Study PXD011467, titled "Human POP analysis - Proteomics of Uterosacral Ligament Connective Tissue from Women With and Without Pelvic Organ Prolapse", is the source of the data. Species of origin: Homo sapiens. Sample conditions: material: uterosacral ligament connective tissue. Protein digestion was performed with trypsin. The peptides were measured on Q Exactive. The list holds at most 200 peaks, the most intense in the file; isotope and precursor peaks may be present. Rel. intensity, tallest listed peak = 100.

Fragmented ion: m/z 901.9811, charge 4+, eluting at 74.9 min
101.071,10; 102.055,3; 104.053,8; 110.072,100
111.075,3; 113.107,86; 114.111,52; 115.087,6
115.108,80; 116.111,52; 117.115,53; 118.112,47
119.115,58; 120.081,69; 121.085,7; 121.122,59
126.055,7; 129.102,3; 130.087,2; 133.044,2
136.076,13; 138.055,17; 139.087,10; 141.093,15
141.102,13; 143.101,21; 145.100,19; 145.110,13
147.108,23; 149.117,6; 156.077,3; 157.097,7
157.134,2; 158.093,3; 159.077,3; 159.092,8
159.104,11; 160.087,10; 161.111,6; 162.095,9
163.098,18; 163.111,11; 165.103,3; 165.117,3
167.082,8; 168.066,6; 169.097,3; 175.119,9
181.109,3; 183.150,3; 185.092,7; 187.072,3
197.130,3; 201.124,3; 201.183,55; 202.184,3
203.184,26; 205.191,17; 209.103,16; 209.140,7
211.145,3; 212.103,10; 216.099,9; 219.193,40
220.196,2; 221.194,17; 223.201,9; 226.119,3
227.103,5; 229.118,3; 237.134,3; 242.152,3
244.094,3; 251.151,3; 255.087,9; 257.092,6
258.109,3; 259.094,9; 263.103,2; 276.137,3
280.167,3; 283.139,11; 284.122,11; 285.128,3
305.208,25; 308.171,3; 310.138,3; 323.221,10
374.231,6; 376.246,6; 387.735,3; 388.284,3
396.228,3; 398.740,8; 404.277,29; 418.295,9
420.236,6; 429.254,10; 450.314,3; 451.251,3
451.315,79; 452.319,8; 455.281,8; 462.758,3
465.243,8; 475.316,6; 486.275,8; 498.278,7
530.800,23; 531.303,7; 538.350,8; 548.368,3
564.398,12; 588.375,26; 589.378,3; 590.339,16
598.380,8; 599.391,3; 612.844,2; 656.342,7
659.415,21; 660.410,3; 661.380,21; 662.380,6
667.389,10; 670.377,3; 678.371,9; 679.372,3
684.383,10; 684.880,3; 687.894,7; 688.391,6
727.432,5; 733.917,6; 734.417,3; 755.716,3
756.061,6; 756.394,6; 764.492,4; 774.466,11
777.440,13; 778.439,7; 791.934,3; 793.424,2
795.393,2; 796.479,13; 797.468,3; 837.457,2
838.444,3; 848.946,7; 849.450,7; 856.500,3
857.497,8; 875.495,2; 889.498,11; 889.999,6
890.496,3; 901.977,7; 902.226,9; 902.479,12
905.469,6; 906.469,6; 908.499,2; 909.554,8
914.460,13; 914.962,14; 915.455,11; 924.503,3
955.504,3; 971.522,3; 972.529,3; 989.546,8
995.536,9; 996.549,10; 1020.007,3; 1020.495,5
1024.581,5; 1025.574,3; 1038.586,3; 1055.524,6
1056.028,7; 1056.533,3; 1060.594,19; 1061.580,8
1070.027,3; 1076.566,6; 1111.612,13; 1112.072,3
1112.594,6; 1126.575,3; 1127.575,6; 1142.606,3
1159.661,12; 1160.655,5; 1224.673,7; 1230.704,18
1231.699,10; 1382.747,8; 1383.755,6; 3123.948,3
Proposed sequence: (itraq8)-VADALTNAVAHVDDMPNALSALSDLHAHK(itraq8) (prob. 99%)
PTMs: an iTRAQ 8-plex tag on the N-terminus and an iTRAQ 8-plex tag on K29
Molecular formula: C142[13C]14H254N44[15N]2O49S
Error: +0.7 ppm
Order taken from the database: P16-N17, S20-A21
Annotation:
M immonium: 104.053
H immonium: 110.072
H immonium iso1: 111.075
reporter: 113.107
reporter: 114.111
reporter: 115.108
reporter: 116.111
reporter: 117.115
reporter: 118.112
reporter: 119.115
reporter: 121.122
internal ADA: 258.109
internal PNA: 283.139
internal VAH: 308.171
y4(2+): 398.740
b1: 404.277
y1: 451.315
y1 iso1: 452.319
y5(2+): 455.281
b2: 475.316
y2: 588.375
y2 iso1: 589.378
b3: 590.339
y8(2+): 612.844
y3: 659.415
b4: 661.380
b4 iso1: 662.380
b11(2+): 684.383
b11(2+) iso1: 684.880
b12(2+): 733.917
b12(2+) iso1: 734.417
b5: 774.466
y4: 796.479
b14(2+): 848.946
b14(2+) iso1: 849.450
b6-H2O: 857.497
b6: 875.495
y14(2+): 889.498
y14(2+) iso1: 889.999
y14(2+) iso2: 890.496
prec(4+): 901.977
prec(4+) iso1: 902.226
prec(4+) iso2: 902.479
b15-H2O(2+): 905.469
y5: 909.554
b15(2+): 914.460
b15(2+) iso1: 914.962
b7: 989.546
b17(2+): 1020.007
y6: 1024.581
b18(2+): 1055.524
b18(2+) iso1: 1056.028
b18(2+) iso2: 1056.533
b8: 1060.594
y17(2+): 1070.027
y7: 1111.612
b19(2+): 1112.072
b9: 1159.661
b9 iso1: 1160.655
y8: 1224.673
b10: 1230.704
b10 iso1: 1231.699
y10: 1382.747
y10 iso1: 1383.755
Likely also present: (itraq8)-ATSNVFAMFDQSQIQEFK(itraq8) (3+), giving b4 678.371, b5 777.440, b6 924.503, b8 1126.575